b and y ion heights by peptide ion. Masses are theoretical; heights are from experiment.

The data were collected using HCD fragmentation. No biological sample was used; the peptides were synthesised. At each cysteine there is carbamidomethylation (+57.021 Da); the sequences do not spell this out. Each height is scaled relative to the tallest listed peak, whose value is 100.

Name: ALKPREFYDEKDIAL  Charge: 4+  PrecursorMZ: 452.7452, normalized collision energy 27
'132.102' '100' [y1]; '185.128' '15' [b2]; '203.139' '11' [y2]; '283.692' '1' [b5++]; '313.223' '2' [b3];
'348.214' '1' [b6++]; '421.748' '2' [b7++]; '459.910' '1' [b11+++]; '498.253' '30' [b12+++]; '499.252' '1' [y12+++];
'503.279' '4' [b8++]; '535.947' '29' [b13+++]; '559.345' '2' [y5]; '559.626' '10' [b14+++]; '560.793' '14' [b9++];
'625.314' '7' [b10++]; '689.362' '12' [b11++]; '746.875' '33' [b12++]; '748.375' '1' [y12++]; '803.415' '2' [y7];
'803.417' '2' [b13++]; '842.488' '2' [b7]; '1005.552' '2' [b8]; '1120.579' '4' [b9]; '1249.621' '5' [b10]

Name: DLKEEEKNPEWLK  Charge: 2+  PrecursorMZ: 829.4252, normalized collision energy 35
'147.113' '87' [y1]; '229.118' '22' [b2]; '260.197' '60' [y2]; '357.213' '12' [b3]; '446.276' '58' [y3];
'486.256' '60' [b4]; '493.743' '6' [b8++]; '575.319' '8' [y4]; '615.298' '26' [b5]; '672.372' '100' [y5];
'715.370' '47' [y11++]; '744.341' '20' [b6]; '756.372' '11' [b12++]; '771.912' '14' [y12++]; '786.414' '41' [y6];
'872.436' '16' [b7]; '914.509' '30' [y7]; '986.479' '15' [b8]; '1043.552' '27' [y8]; '1172.595' '36' [y9];
'1212.574' '8' [b10]; '1301.637' '29' [y10]

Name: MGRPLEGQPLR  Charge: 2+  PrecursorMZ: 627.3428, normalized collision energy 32
'175.119' '54' [y1]; '189.069' '4' [b2]; '288.203' '2' [y2]; '345.170' '60' [b3]; '385.256' '11' [y3];
'435.219' '7' [b8++]; '455.261' '17' [y8++]; '483.745' '5' [b9++]; '513.314' '3' [y4]; '533.312' '5' [y9++];
'555.307' '3' [b5]; '561.823' '2' [y10++]; '570.336' '34' [y5]; '684.350' '20' [b6]; '699.378' '12' [y6];
'741.371' '6' [b7]; '812.462' '6' [y7]; '869.430' '38' [b8]; '909.515' '100' [y8]; '966.483' '3' [b9];
'1079.567' '19' [b10]

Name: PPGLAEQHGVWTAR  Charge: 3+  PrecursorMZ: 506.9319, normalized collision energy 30
'175.119' '11' [y1]; '195.113' '3' [b2]; '246.156' '3' [y2]; '252.134' '1' [b3]; '267.145' '1' [y4++];
'347.204' '8' [y3]; '365.218' '3' [b4]; '413.720' '19' [y7++]; '415.711' '20' [b8++]; '436.255' '6' [b5];
'444.222' '39' [b9++]; '477.749' '5' [y8++]; '493.756' '10' [b10++]; '533.283' '40' [y4]; '542.270' '3' [y9++];
'565.298' '11' [b6]; '577.789' '13' [y10++]; '586.796' '2' [b11++]; '632.352' '16' [y5]; '634.331' '12' [y11++];
'637.320' '2' [b12++]; '662.841' '34' [y12++]; '689.373' '59' [y6]; '693.357' '21' [b7]; '711.368' '100' [y13++];
'826.432' '13' [y7]; '830.416' '2' [b8]; '954.490' '4' [y8]; '1083.533' '4' [y9]; '1154.570' '3' [y10]

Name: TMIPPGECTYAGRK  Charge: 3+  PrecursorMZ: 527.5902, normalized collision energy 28
'147.113' '1' [y1]; '233.095' '24' [b2]; '346.180' '3' [b3]; '360.235' '1' [y3]; '428.211' '1' [y7++];
'431.272' '1' [y4]; '443.232' '1' [b4]; '569.769' '15' [y10++]; '594.336' '1' [y5]; '618.296' '100' [y11++];
'674.838' '13' [y12++]; '740.358' '1' [y13++]; '855.414' '1' [y7]; '984.457' '1' [y8]; '1041.478' '1' [y9];
'1138.531' '3' [y10]